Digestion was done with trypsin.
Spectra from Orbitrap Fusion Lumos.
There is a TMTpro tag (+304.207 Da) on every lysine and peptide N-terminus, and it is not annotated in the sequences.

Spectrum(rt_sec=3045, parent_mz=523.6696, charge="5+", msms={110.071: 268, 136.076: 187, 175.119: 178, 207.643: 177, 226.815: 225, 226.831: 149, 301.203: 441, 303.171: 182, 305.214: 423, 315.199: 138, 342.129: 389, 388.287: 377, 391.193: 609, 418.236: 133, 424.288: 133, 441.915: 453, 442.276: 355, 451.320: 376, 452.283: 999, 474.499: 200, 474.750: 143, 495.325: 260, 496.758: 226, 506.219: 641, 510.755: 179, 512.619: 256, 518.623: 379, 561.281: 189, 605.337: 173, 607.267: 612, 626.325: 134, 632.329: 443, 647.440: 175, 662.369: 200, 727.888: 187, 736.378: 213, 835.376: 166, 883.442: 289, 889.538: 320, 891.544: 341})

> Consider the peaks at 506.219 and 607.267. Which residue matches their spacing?
They sit 101.048 apart, and that matches threonine (T) (residue mass 101.048).

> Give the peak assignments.
175.119: y1 +R, 391.193: y3 +SE, 506.219: y4 +D, 607.267: y5 +T, 835.376: y7 +DL, 442.276: b1 +H, 605.337: b2 +Y, 303.171: b2 2+, 736.378: b3 +M, 883.442: b4 +F, 510.755: b5 2+ +H, 561.281: b6 2+ +T, 518.623: b7 3+ +K, 632.329: b10 3+ +PED, 342.129: int(PED), 110.071: H immonium, 136.076: Y immonium, 305.214: whole tag

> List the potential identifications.
HYMFHTKPEDLTDSER (0.99)

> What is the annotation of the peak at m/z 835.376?
Assignment for m/z 835.376: y7, i.e. the last 7 residues (DLTDSER), charge 1+.

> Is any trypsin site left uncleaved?
Count: 0.